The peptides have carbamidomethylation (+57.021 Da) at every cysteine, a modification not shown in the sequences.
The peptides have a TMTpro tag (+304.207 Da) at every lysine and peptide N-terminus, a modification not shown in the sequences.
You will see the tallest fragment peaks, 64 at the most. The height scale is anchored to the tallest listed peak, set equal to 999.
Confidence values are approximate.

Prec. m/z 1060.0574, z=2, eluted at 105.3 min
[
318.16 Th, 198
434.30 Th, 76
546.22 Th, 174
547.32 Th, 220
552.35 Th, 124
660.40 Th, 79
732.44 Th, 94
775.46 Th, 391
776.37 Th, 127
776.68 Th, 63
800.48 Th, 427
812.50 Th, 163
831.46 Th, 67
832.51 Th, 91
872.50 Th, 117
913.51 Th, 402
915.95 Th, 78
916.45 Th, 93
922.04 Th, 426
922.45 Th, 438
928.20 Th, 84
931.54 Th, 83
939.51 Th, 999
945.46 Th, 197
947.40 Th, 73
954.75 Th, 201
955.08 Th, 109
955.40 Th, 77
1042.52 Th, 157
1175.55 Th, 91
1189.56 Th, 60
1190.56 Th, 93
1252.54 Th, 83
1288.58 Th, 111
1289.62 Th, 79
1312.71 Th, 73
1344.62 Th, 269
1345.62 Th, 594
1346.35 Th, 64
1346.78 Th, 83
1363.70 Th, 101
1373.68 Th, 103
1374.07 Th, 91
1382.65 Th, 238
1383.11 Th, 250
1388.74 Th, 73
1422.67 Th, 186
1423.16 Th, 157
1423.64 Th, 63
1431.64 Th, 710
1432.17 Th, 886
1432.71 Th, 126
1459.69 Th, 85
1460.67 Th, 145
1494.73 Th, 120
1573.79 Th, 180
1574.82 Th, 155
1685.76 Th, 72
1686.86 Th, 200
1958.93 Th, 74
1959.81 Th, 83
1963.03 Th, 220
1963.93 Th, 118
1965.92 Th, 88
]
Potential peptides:
1. ELLDGIDEVVADELER | 0.99
Precursor error: -0.7 ppm; Intensity explained: 22%; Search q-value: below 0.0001; Taxon: Streptomyces formicae; Measured neutral mass: 2118.100 Da
Identified fragments: y4 = 546.22, y6 +AD = 732.44, y7 +V = 831.46, y12 = 1344.62, y13 +D = 1459.69, b1 +E = 434.30, b2 +L = 547.32, b3 +L = 660.40, b4 +D = 775.46, b5 +G = 832.51, b6 +I = 945.46, b8 +DE = 1189.56, b9 +V = 1288.58, b12 +VAD = 1573.79, b7-H2O or y9-NH3 = 1042.52, b4 isotope = 776.37, b9 isotope = 1289.62, b12 isotope = 1574.82

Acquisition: Sampled organism(s): Streptomyces formicae. Proteolysis: trypsin. Note that the data were acquired on Orbitrap Eclipse with CID fragmentation. Fragment m/z values are accurate only to about 0.5.